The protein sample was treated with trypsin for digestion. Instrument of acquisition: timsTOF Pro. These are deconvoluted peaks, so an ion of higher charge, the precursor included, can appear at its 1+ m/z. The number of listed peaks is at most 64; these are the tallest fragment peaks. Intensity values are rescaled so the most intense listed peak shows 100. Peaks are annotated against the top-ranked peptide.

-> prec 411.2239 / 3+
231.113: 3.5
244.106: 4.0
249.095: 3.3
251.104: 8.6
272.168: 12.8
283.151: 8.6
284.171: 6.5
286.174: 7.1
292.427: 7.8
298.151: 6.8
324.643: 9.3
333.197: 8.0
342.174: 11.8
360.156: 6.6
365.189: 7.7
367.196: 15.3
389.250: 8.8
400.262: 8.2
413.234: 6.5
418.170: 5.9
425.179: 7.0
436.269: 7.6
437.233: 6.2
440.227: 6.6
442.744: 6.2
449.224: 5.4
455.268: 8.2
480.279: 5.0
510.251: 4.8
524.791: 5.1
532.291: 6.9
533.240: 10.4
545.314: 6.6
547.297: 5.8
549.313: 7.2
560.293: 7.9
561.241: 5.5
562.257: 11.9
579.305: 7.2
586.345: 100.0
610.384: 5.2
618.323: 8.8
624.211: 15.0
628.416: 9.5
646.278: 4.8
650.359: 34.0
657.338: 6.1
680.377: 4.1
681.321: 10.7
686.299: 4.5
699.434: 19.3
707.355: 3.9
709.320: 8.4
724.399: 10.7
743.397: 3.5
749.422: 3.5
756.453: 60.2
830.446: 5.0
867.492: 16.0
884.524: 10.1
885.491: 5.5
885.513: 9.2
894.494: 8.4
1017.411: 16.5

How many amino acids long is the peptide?
It has 10 residues.

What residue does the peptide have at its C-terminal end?
Arginine, R.

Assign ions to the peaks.
- 272.168: y2
- 400.262: y3
- 533.240: b5
- 586.345: y4
- 699.434: y5
- 756.453: y6
- 867.492: y7-NH3
- 884.524: y7

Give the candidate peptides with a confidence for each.
PSYQGIWKPR - almost certain

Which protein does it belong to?
Calnexin (CANX, P27824), residues 391 to 400.

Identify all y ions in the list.
y2, y3, y4, y5, y6 and y7.

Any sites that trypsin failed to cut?
Missed sites: 0.

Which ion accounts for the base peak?
The ion observed at m/z 586.345 is y4. It represents the last 4 residues (WKPR), charge 1+.